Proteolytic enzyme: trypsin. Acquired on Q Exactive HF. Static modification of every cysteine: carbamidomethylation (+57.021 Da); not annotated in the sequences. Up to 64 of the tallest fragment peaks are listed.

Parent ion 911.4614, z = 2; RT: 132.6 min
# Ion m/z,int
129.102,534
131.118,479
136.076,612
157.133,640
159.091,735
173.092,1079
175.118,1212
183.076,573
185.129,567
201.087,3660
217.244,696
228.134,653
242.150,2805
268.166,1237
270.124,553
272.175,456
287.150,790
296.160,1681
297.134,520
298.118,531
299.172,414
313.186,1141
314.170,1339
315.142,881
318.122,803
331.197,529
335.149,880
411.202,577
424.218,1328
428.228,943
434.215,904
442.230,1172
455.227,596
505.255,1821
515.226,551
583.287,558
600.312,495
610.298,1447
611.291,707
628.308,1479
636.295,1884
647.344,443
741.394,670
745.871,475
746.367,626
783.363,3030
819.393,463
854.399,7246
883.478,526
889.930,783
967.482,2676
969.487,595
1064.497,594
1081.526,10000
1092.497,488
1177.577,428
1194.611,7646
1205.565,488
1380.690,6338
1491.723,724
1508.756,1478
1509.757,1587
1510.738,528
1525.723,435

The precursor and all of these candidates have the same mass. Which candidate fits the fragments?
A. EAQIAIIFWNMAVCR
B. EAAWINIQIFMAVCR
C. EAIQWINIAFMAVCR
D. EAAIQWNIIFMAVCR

C
Counting the matched b and y ions gives 8 for A, 7 for B, 17 for C and 7 for D.

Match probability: 0.99
Peak assignments: [(157.133, "int. AI-CO"), (159.091, "imm. W"), (173.092, "a2"), (175.118, "y1"), (183.076, "b2-H2O"), (185.129, "int. AI"), (201.087, "b2"), (228.134, "int. IN"), (242.150, "int. IQ"), (287.150, "int. QW-CO"), (296.160, "b3-H2O"), (299.172, "int. NIA"), (313.186, "int. AIQ"), (314.170, "b3"), (315.142, "int. QW"), (318.122, "y2-NH3"), (335.149, "y2"), (424.218, "b4-H2O"), (428.228, "int. IQW"), (434.215, "y3"), (442.230, "b4"), (505.255, "y4"), (600.312, "a5"), (610.298, "b5-H2O"), (628.308, "b5"), (636.295, "y5"), (741.394, "b6"), (746.367, "y12-NH3(2+)"), (783.363, "y6"), (854.399, "y7"), (967.482, "y8"), (1064.497, "y9-NH3"), (1081.526, "y9"), (1177.577, "y10-NH3"), (1194.611, "y10"), (1380.690, "y11"), (1491.723, "y12-NH3"), (1508.756, "y12"), (1509.757, "y12 isotope")]